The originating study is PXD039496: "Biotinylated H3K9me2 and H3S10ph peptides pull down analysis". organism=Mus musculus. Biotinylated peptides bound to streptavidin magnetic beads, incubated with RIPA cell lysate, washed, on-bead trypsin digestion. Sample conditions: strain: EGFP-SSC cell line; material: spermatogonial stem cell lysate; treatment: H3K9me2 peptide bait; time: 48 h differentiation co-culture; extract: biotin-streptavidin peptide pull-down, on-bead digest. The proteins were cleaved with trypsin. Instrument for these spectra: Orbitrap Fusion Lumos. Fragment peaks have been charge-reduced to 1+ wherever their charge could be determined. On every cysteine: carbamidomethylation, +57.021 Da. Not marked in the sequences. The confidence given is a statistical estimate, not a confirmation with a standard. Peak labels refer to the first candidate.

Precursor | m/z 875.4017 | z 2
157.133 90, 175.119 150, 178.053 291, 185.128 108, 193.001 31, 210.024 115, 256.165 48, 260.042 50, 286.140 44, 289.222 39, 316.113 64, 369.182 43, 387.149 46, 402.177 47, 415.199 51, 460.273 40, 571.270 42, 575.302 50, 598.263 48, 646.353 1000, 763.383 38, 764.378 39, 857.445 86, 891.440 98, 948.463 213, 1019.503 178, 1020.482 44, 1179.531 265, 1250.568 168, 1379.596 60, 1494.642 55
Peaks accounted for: 460.273 y4+, 575.302 y5+, 763.383 y7+, 891.440 y9+, 948.463 y10+, 1019.503 y11+, 1179.531 y12+, 1250.568 y13+, 1379.596 y14+, 1494.642 y15+, 185.128 b2+, 256.165 b3+, 571.270 b6+, 157.133 a2+, 316.113 ADE internal, 387.149 ADEA internal
Ranked matches:
* ALADEACAGGASTDLAEK, probability 99%
PTMs: only the fixed ones
Chemical formula: C70H116N20O30S
Theoretical neutral mass: 1748.7887 Da
Backbone bonds with an ion: 11 of 17
Protein's organism: Mus musculus
Neutral mass: 1748.789 Da
Stretches of unproven order: A1-L2, G10-A11, S12-T13, L15-K18